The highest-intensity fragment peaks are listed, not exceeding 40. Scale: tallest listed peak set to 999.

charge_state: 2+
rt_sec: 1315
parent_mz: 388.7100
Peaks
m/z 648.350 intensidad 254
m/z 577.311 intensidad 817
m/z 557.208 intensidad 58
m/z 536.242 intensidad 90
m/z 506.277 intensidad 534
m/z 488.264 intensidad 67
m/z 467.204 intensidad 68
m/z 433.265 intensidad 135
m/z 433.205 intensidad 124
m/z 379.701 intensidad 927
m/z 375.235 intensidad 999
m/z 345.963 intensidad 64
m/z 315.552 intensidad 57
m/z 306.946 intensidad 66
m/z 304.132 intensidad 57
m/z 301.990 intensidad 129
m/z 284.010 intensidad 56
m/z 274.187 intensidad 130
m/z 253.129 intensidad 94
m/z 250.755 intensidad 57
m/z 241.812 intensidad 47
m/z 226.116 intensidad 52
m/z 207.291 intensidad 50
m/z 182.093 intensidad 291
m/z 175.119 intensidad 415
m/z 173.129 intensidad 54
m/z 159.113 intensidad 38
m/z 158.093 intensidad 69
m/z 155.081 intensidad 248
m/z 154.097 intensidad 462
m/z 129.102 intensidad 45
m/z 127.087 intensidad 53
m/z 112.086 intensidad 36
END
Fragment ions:
175.119 → y1 +R
274.187 → y2 +V
375.235 → y3 +T
506.277 → y4 +M
577.311 → y5 +A
648.350 → y6 +A
158.093 → y1-NH3
488.264 → y4-H2O
182.093 → b2-H2O
253.129 → b3-H2O
379.701 → precursor-H2O²⁺
304.132 → internal AMT
112.086 → imm R-NH3
Interpretation: QAAMTVR
Reliability: 0.90
Modifications: none
Monoisotopic mass: 775.4011 Da
Mass error: +5.6 ppm
Backbone bonds with an ion: 6 of 6

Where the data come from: The sample was obtained from Homo sapiens. Enzyme used for proteolysis: trypsin. Which fragmentation method? HCD.